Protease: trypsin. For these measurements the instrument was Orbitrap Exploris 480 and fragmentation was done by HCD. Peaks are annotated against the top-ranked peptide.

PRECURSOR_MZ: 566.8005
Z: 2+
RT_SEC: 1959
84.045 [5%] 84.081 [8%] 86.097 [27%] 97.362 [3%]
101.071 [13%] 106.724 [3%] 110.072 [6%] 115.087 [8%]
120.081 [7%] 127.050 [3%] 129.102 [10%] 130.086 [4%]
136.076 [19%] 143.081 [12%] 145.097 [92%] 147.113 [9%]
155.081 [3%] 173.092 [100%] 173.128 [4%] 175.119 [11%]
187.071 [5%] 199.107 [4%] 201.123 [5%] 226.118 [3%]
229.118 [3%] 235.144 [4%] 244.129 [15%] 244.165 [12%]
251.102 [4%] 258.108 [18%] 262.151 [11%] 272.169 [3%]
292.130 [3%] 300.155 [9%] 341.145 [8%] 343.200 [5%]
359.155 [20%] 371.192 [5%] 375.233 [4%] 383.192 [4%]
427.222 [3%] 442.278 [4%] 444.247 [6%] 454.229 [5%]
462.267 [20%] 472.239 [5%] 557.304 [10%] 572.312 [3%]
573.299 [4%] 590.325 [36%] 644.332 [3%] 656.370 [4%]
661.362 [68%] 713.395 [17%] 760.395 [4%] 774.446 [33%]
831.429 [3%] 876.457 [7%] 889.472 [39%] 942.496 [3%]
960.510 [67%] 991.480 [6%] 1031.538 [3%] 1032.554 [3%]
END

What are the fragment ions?
175.119 y1, 262.151 y2, 375.233 y3, 462.267 y4, 590.325 y5, 661.362 y6, 774.446 y7, 889.472 y8, 960.510 y9, 1031.538 y10, 173.092 b2, 244.129 b3, 359.155 b4, 472.239 b5, 572.312 y5-H2O, 573.299 y5-NH3, 644.332 y6-NH3, 942.496 y9-H2O, 155.081 b2-H2O, 226.118 b3-H2O, 341.145 b4-H2O, 454.229 b5-H2O, 145.097 a2, 444.247 a5, 115.087 int(AA-CO), 143.081 int(AA), 173.128 int(SI-CO), 187.071 int(AD), 201.123 int(SI), 229.118 int(DL), 258.108 int(AAD), 300.155 int(ADL), 371.192 int(AADL), 84.045 Q-NH3 immonium, 86.097 L/I immonium, 101.071 Q immonium

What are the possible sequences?
1. TAADLAQSISR (99%)

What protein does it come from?
Response regulator receiver protein (Pden_2822, A1B5W2), residues 2 to 12.

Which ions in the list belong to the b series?
b2, b3, b4 and b5.

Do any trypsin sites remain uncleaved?
Zero.